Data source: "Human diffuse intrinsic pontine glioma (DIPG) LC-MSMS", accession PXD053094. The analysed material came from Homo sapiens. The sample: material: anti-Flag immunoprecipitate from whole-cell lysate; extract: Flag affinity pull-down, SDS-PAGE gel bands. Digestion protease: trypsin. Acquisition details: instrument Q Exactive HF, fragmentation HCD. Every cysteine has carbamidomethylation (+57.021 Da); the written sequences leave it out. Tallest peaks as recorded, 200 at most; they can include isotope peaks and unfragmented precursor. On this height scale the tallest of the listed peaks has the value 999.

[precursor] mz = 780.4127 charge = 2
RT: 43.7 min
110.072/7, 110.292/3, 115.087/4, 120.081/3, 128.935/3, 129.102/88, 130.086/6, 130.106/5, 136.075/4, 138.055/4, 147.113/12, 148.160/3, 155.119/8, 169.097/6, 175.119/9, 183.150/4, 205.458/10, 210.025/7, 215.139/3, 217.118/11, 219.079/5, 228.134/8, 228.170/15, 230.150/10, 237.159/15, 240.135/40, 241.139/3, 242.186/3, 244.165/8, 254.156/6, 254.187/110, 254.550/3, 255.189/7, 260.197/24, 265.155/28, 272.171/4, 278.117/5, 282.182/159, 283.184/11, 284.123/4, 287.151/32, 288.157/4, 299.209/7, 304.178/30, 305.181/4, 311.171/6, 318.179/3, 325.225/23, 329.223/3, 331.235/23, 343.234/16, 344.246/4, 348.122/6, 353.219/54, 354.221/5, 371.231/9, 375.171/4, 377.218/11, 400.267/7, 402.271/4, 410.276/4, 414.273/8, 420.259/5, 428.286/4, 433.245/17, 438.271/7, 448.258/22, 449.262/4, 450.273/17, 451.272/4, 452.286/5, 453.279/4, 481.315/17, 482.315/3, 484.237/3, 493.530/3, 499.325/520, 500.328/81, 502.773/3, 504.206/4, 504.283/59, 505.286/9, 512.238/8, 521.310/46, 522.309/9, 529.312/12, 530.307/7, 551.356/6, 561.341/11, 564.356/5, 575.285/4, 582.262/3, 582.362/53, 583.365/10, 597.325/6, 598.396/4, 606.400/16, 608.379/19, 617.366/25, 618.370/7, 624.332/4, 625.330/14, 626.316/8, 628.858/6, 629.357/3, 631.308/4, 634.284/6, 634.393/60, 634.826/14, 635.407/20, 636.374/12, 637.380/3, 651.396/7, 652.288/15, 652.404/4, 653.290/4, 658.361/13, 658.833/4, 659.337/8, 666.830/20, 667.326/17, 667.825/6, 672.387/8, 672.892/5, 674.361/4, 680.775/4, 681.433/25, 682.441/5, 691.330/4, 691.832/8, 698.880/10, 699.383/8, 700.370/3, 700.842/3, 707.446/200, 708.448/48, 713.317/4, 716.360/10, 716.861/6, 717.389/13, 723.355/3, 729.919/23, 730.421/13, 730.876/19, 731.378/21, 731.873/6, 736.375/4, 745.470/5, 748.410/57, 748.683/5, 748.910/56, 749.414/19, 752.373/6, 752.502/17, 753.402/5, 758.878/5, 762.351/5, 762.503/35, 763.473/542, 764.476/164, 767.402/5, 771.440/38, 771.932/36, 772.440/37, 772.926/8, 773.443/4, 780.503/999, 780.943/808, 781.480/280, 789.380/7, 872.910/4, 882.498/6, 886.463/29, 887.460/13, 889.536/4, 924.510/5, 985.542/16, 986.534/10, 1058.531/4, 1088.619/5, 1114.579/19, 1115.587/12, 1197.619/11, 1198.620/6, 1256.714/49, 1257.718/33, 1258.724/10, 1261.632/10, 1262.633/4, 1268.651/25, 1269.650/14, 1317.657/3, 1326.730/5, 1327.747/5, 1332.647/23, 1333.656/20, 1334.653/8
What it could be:
1. VKAM[Oxidation]EVDIEERPK | probable
Modified residues: oxidation on M4
Monoisotopic mass: 1558.8025 Da
Error: +5.4 ppm
Intensity explained: 15%
Bonds covered: 12 of 12
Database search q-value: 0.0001
Source protein: Nucleolar protein 16 (NOP16, Q9Y3C1)
Residues: 73-85
Species: Homo sapiens
Neutral mass: 1558.811 Da
What each peak is:
282.182 → b3-17
129.102 → y1-18
748.410 → precursor-64(2+)
748.910 → precursor-64(2+) M+1
771.440 → y6
772.440 → y6 M+1
886.463 → y7
1268.651 → y11-64
1332.647 → y11
731.378 → y12(2+) M+1
1333.656 → y11 M+1
666.830 → y11(2+)
730.876 → y12(2+)
749.414 → precursor-64(2+) M+2
1114.579 → y9
667.326 → y11(2+) M+1
985.542 → y8
228.170 → b2
634.826 → y11-64(2+)
1269.650 → y11-64 M+1
887.460 → y7 M+1
658.361 → y5
147.113 → y1
529.312 → y4
1115.587 → y9 M+1
283.184 → b3-17 M+1
377.218 → y6-18(2+)
1197.619 → y10-64
698.880 → y12-64(2+)
1261.632 → y10
244.165 → y2
699.383 → y12-64(2+) M+1
1334.653 → y11 M+2
299.209 → b3
400.267 → y3
789.380 → b7
731.873 → y12(2+) M+2
1198.620 → y10-64 M+1
667.825 → y11(2+) M+2
130.086 → y1-17
130.106 → y1-18 M+1
575.285 → b5
658.833 → b11(2+)
1262.633 → y10 M+1
773.443 → y6 M+2
631.308 → y10(2+)
674.361 → b6